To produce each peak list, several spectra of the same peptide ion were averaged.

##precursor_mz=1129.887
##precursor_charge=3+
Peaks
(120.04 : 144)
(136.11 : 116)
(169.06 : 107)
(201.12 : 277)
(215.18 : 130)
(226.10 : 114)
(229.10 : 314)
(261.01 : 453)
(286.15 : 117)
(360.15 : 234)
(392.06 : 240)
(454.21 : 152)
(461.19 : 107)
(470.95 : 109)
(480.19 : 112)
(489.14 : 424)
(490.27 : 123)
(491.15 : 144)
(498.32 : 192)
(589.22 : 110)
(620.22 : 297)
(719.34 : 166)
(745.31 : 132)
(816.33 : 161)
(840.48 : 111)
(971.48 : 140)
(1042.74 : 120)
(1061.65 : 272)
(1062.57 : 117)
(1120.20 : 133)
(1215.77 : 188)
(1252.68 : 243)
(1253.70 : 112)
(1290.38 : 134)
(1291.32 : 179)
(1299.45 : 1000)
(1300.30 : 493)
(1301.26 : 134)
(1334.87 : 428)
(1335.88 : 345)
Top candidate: DIMEMVAPAGPMYQAGTLSGN[+0.9840]PLAMTAGIHTLK, 50%; DIMEMVAPAGPMYQ[+0.9840]AGTLSGNPLAMTAGIHTLK, 40%
The site of the modification is ambiguous.
Annotation for the leading candidate:
1299.45 y26++
1334.87 y27++
489.14 b4
229.10 b2
620.22 b5
201.12 a2
1252.68 y12
360.15 b3
498.32 y4
1215.77 y24++
719.34 b6
971.48 y9
490.27 b4 isotope
1042.74 y10
136.11 Imm-Y
480.19 y4-H2O or b9++
1253.70 y12 isotope
840.48 y8
461.19 a4

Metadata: Sample source (organism): Zea mays. The technique used to fragment the peptides was HCD. Fragment masses are of low resolution, good to about 0.5 m/z.